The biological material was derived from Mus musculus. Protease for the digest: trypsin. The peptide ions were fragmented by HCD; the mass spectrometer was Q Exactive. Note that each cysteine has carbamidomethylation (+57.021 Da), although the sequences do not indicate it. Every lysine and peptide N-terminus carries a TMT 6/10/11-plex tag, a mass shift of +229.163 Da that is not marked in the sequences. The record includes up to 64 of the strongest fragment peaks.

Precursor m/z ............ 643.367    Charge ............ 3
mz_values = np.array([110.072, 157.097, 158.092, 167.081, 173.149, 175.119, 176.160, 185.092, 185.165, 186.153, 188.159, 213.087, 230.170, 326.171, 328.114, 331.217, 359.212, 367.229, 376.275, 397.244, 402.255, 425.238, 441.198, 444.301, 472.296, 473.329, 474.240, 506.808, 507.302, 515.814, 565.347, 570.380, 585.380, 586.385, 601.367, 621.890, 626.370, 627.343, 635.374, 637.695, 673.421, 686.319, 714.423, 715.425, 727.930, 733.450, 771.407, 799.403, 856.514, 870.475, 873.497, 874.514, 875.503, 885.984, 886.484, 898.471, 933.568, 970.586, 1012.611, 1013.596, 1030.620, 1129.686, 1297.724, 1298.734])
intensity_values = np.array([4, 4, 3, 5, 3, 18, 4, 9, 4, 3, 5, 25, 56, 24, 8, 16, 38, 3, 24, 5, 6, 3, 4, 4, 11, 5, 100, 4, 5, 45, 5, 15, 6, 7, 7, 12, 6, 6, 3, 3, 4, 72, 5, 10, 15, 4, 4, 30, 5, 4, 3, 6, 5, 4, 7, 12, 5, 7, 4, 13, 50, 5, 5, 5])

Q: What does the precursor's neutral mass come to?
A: It is 1927.079 Da, since (m/z − 1.00728) × 3 gives that value.

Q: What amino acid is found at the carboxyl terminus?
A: Arginine, written R.

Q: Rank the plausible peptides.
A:
1. EDPN[+0.9840]LVPSISNKR (98%)

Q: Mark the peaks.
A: 175.119 (y1), 733.450 (y4), 367.229 (y4++), 933.568 (y6), 1030.620 (y7), 515.814 (y7++), 1129.686 (y8), 565.347 (y8++), 621.890 (y9++), 727.930 (y11++), 359.212 (b1), 474.240 (b2), 686.319 (b4), 799.403 (b5), 898.471 (b6), 158.092 (y1-NH3), 1012.611 (y7-H2O), 1013.596 (y7-NH3), 506.808 (y7-H2O++), 507.302 (y7-NH3++), 331.217 (a1), 771.407 (a5), 870.475 (a6), 637.695 (precursor-NH3+++), 157.097 (int PS-CO), 167.081 (int PS-H2O), 185.092 (int PS), 213.087 (int DP), 326.171 (int PN[+0.9840]L), 328.114 (int DPN[+0.9840]), 397.244 (int LVPS), 425.238 (int PN[+0.9840]LV), 441.198 (int DPN[+0.9840]L), 856.514 (int PSISNK), 230.170 (whole tag)

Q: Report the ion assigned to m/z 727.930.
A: The peak at m/z 727.930 belongs to y11++, i.e. the last 11 residues (PNLVPSISNKR), charge 2+.